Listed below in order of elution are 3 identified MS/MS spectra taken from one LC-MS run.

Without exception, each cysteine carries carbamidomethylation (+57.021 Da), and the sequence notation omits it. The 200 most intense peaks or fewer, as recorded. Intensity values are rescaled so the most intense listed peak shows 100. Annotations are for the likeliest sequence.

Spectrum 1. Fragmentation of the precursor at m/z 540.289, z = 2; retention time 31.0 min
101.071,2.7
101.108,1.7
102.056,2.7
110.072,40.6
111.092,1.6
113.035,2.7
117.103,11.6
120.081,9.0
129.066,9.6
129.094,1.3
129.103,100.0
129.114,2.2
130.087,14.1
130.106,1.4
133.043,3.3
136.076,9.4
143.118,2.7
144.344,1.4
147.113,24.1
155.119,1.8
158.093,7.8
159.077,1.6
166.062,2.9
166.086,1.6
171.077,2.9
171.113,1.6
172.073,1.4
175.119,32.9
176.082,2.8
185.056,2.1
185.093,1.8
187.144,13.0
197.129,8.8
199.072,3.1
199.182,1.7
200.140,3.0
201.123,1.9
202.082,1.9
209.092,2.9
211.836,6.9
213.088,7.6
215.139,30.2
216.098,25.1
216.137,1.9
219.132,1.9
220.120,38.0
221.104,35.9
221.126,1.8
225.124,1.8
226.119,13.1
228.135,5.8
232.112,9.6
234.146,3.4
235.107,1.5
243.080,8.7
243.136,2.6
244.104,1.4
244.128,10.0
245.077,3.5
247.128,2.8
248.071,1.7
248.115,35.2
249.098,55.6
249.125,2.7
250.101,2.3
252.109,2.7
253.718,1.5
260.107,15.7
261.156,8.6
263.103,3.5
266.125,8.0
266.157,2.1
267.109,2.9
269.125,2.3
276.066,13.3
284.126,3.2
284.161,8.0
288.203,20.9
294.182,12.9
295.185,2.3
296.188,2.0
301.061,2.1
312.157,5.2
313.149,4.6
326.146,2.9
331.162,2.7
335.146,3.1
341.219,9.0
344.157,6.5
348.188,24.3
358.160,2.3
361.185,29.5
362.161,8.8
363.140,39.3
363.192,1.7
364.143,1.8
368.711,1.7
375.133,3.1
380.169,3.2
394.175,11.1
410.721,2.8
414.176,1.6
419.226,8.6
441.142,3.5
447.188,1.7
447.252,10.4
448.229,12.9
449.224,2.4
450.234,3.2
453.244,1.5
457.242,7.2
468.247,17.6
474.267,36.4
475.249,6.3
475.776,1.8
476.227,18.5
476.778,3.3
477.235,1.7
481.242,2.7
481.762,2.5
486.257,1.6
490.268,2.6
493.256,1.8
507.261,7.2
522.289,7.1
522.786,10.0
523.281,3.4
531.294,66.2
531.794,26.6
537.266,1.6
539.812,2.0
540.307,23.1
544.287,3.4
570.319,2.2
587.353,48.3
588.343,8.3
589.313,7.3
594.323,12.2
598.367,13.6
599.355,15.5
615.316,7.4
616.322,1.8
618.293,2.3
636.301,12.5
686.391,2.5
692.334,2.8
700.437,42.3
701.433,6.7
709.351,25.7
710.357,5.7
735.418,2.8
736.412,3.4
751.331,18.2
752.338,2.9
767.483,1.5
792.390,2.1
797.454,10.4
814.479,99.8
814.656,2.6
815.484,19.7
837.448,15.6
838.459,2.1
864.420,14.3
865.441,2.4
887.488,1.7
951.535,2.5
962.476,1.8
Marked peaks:
mz,ion
147.113,y1 +K
261.156,y2 +N
348.188,y3 +S
447.252,y4 +V
594.323,y5 +F
709.351,y6 +D
837.448,y7 +K
419.226,y7++
243.136,b2 +EL
486.257,b4 +KD
129.103,y1-H2O
130.087,y1-NH3
244.128,y2-NH3
331.162,y3-NH3
225.124,b2-H2O
468.247,b4-H2O
615.316,b5-H2O
102.056,a1
215.139,a2
490.268,internal-KDFV
101.108,imm(K)
120.081,imm(F)
130.106,y1-H2O isotope
616.322,b5-H2O isotope
710.357,y6 isotope
838.459,y7 isotope
Potential peptides: {"ELKDFVSNK": "99%"}
Monoisotopic mass: 1078.5659 Da
Organism: Clostridioides difficile
Neutral mass: 1078.563 Da
Further peaks fit a co-eluting peptide: QHNLLIGER, charge 2, m/z 540.30; its peaks: y1 175.119, b2 266.125, y3 361.185, b3 380.169, y4 474.267, y5 587.353, y6 700.437, y7 814.479, y8 951.535

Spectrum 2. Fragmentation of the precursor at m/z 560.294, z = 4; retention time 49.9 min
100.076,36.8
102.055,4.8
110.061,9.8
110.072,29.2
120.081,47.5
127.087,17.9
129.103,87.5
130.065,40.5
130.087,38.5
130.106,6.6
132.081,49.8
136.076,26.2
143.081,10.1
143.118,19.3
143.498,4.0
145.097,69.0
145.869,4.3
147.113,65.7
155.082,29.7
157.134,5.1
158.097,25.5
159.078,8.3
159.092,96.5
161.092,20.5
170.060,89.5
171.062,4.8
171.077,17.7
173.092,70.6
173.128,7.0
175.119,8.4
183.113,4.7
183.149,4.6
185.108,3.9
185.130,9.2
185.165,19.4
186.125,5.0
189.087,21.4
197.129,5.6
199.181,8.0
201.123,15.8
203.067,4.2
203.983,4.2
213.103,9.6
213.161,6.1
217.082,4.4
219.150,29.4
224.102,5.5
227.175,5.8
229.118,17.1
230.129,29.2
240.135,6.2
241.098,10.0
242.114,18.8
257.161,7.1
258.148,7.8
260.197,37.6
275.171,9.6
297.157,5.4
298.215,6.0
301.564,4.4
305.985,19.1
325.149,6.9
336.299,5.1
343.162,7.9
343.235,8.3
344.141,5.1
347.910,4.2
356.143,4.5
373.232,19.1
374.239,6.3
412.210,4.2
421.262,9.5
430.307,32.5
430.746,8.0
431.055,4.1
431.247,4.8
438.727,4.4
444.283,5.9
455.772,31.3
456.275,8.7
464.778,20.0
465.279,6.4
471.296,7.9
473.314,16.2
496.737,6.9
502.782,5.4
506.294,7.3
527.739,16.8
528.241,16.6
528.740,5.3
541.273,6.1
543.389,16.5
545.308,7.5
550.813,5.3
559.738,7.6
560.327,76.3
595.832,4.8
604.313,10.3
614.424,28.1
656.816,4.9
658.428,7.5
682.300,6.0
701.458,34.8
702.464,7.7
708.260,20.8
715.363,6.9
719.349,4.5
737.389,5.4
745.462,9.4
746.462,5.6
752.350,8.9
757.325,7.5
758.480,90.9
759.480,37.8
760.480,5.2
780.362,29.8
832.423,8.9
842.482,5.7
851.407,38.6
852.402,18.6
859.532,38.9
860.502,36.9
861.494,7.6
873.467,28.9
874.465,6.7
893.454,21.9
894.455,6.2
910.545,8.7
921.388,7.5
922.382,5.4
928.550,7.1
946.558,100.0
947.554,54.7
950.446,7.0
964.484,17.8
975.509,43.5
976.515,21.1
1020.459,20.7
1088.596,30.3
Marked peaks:
mz,ion
147.113,y1 +K
275.171,y2 +Q
473.314,y4 +VV
658.428,y6 +GK
745.462,y7 +S
373.232,y7++
430.746,y8++ +D
975.509,y9 +D
1088.596,y10 +L
752.350,b7
129.103,y1-H2O
130.087,y1-NH3
257.161,y2-H2O
258.148,y2-NH3
842.482,y8-H2O
921.388,b9-NH3
1020.459,b10-NH3
230.129,a2
102.055,imm(E)
110.072,imm(H)
159.092,imm(W)
130.106,y1-H2O isotope
431.247,y8++ isotope
746.462,y7 isotope
976.515,y9 isotope
Potential peptides: {"WAGVNHSEGVILDDSGKVVQK": "90%"}
Monoisotopic mass: 2237.1440 Da
Organism: Clostridioides difficile
Neutral mass: 2237.147 Da
Further peaks fit a co-eluting peptide: ATSTGSAIGILK, charge 2, m/z 559.82; its peaks: b2 173.092, y2 260.197, y5 543.389, y6 614.424, y7 701.458, y8 758.480, y10 946.558

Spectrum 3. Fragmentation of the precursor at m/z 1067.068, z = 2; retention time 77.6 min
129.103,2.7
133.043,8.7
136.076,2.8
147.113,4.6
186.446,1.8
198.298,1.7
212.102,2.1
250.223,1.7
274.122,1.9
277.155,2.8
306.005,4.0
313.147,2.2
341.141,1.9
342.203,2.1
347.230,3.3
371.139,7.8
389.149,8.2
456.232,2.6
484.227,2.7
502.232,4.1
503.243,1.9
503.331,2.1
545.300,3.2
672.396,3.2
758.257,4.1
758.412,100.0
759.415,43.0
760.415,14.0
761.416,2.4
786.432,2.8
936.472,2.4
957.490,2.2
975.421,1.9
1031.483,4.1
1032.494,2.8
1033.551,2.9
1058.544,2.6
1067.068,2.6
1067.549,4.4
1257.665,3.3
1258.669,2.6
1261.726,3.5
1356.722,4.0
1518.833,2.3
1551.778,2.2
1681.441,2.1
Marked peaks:
mz,ion
147.113,y1 +K
347.230,y3 +TV
672.396,y6 +PDI
786.432,y7 +N
1261.726,y11
1518.833,y13 +EQ
389.149,b3 +EVC
502.232,b4 +L
129.103,y1-H2O
371.139,b3-H2O
484.227,b4-H2O
1058.544,precursor-NH3++
1067.068,precursor++
133.043,imm(C(cam))
Potential peptides: {"EVCLLEQTFVKNPDITVK": "90%"}
Monoisotopic mass: 2132.1187 Da
Organism: Clostridioides difficile
Neutral mass: 2132.121 Da

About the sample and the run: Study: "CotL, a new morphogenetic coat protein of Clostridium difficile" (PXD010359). Source organism: Clostridioides difficile 630. Sample details: strain: 630; material: spores; extract: total spore proteins, urea 8 M. Enzymatic digestion was performed using trypsin. Instrument and fragmentation method: Q Exactive HF, HCD.